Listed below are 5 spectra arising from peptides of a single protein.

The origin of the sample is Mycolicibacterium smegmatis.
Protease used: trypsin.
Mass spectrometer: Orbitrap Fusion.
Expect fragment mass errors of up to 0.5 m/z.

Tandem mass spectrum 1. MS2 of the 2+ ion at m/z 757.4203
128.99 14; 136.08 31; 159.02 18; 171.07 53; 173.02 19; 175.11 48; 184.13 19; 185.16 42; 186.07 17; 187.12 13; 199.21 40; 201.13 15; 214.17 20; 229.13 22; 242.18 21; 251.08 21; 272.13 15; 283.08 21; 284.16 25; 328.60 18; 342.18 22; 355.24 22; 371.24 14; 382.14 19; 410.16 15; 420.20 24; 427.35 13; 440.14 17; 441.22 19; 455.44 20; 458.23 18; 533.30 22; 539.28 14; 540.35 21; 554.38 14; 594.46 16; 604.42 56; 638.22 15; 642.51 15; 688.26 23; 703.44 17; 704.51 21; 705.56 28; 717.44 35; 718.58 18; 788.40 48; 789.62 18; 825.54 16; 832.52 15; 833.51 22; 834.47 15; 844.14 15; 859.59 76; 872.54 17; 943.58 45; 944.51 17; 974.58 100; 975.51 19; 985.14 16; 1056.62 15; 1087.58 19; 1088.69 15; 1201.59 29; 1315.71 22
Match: VVNNLDAALALSSAR
Match probability: 99%
Fragment assignments: y1 +R = 175.11, y4 +SSA = 420.20, y5 +L = 533.30, y6 +A = 604.42, y7 +L = 717.44, y8 +A = 788.40, y9 +A = 859.59, y10 +D = 974.58, y11 +L = 1087.58, y12 +N = 1201.59, y13 +N = 1315.71, b2 +VV = 199.21, b4 +NN = 427.35, b5 +L = 540.35, y2-NH3 = 229.13, b4-NH3 = 410.16, a2 = 171.07, y7 iso1 = 718.58, y10 iso1 = 975.51, y11 iso1 = 1088.69

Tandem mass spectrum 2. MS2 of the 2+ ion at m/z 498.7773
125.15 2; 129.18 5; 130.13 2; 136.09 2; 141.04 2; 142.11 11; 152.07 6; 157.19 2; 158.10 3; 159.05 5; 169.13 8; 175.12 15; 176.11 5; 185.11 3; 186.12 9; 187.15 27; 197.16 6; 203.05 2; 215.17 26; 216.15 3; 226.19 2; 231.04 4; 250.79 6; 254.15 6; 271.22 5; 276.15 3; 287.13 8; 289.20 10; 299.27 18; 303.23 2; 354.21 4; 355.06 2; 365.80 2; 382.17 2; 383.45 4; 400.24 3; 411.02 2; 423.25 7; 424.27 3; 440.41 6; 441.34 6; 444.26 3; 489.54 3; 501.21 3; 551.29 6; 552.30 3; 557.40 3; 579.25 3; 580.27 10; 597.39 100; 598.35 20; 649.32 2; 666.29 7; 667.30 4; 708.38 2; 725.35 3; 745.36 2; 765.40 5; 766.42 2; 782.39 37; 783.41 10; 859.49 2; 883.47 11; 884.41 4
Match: LTGQPPVER
Match probability: 99%
Fragment assignments: y1 +R = 175.12, y5 = 597.39, y5++ = 299.27, y6 +Q = 725.35, y7 +G = 782.39, y8 +T = 883.47, b2 +LT = 215.17, b4 +GQ = 400.24, y1-NH3 = 158.10, y2-NH3 = 287.13, y5-H2O = 579.25, y5-NH3 = 580.27, y6-NH3 = 708.38, y7-NH3 = 765.40, b2-H2O = 197.16, b3-H2O = 254.15, b4-H2O = 382.17, a2 = 187.15, y5 iso1 = 598.35, y7-NH3 iso1 = 766.42, y7 iso1 = 783.41, y8 iso1 = 884.41

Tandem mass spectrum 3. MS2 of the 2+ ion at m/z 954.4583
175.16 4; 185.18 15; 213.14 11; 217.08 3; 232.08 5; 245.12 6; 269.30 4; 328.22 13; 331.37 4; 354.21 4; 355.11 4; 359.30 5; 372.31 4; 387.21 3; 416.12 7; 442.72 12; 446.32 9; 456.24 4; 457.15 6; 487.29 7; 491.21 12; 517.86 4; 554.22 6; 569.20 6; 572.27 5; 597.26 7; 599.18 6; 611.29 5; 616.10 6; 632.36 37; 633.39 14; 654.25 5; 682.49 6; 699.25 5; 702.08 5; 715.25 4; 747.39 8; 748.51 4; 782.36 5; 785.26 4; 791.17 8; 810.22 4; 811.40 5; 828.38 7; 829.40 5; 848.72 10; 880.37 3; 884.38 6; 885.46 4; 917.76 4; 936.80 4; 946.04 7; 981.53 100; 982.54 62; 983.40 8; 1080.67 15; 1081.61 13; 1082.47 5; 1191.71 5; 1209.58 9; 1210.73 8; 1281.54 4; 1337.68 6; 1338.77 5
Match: LVDENGAEVPHDGETIGR
Match probability: 99%
Fragment assignments: y1 +R = 175.16, y2 +G = 232.08, y4 +TI = 446.32, y6 +GE = 632.36, y7 +D = 747.39, y8 +H = 884.38, y9 +P = 981.53, y9++ = 491.21, y10 +V = 1080.67, y11 +E = 1209.58, y13 +GA = 1337.68, y16++ +DEN = 848.72, b2 +LV = 213.14, b3 +D = 328.22, b4 +E = 457.15, b7 +NGA = 699.25, b8 +E = 828.38, b5-NH3 = 554.22, b6-NH3 = 611.29, b8-NH3 = 811.40, a2 = 185.18, y6 iso1 = 633.39, y7 iso1 = 748.51, y8 iso1 = 885.46, y9 iso1 = 982.54, y11 iso1 = 1210.73, y13 iso1 = 1338.77

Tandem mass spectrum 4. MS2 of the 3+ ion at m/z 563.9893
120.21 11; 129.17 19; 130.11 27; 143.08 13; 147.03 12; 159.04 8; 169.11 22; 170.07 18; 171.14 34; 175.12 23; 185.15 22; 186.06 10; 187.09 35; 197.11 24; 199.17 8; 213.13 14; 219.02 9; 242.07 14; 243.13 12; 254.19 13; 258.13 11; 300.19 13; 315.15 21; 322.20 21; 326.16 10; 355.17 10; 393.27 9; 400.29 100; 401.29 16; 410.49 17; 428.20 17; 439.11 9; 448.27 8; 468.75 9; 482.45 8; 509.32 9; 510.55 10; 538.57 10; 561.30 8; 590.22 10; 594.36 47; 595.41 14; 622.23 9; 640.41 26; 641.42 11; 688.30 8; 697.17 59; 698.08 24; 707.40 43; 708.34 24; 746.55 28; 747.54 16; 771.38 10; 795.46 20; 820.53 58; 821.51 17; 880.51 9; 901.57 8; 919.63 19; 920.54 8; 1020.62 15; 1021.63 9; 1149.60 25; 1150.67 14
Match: IGAGEIETVLLGHPGVK
Match probability: 99%
Fragment assignments: y1 +K = 147.03, y4 +PGV = 400.29, y6 +GH = 594.36, y7 +L = 707.40, y8 +L = 820.53, y9 +V = 919.63, y10 +T = 1020.62, y11 +E = 1149.60, b2 +IG = 171.14, b3 +A = 242.07, b5 +GE = 428.20, b8 +IET = 771.38, y1-H2O = 129.17, y1-NH3 = 130.11, y13-NH3++ = 688.30, y4 iso1 = 401.29, y6 iso1 = 595.41, y7 iso1 = 708.34, y8 iso1 = 821.51, y9 iso1 = 920.54, y10 iso1 = 1021.63, y11 iso1 = 1150.67

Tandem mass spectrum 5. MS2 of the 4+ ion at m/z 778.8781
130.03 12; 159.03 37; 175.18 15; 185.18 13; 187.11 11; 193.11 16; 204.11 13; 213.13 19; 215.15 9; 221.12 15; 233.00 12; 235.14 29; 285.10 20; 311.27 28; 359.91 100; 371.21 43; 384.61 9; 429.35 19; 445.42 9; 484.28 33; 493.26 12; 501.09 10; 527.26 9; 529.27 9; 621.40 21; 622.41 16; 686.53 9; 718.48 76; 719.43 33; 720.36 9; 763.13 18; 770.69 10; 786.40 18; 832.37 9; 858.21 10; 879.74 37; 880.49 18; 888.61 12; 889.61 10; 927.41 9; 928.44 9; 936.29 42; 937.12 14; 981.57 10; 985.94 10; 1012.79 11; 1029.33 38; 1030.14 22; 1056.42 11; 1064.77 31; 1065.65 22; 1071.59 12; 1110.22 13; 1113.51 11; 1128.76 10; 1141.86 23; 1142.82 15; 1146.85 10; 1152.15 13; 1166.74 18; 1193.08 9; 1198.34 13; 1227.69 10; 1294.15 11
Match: HM(ox)LEDSGAQAWLGERPDDAEGLPHIPVR
Match probability: 99%
Fragment assignments: y1 +R = 175.18, y3 +PV = 371.21, y4 +I = 484.28, y5 +H = 621.40, y5++ = 311.27, y6 +P = 718.48, y6++ = 359.91, y8 +GL = 888.61, y16++ = 879.74, y17++ +L = 936.29, y18++ +W = 1029.33, y18+++ = 686.53, y19++ +A = 1064.77, y20++ +Q = 1128.76, y22++ +GA = 1193.08, b2 +HM(ox) = 285.10, b4 +LE = 527.26, b8++ = 429.35, b9++ +Q = 493.26, b10 +A = 1056.42, b22++ = 1198.34, y10-NH3 = 1071.59, b7 or y14++ = 786.40, immonium W = 159.03, y6 iso1 = 719.43

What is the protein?
Acyl-CoA synthase (MSMEG_5114, A0R2H4).

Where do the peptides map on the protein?
HMLEDSGAQAWLGERPDDAEGLPHIPVR (88-115), VVNNLDAALALSSAR (229-243), LTGQPPVER (263-271), LVDENGAEVPHDGETIGR (305-322), IGAGEIETVLLGHPGVK (383-399).

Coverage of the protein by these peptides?
87/468 residues (19%).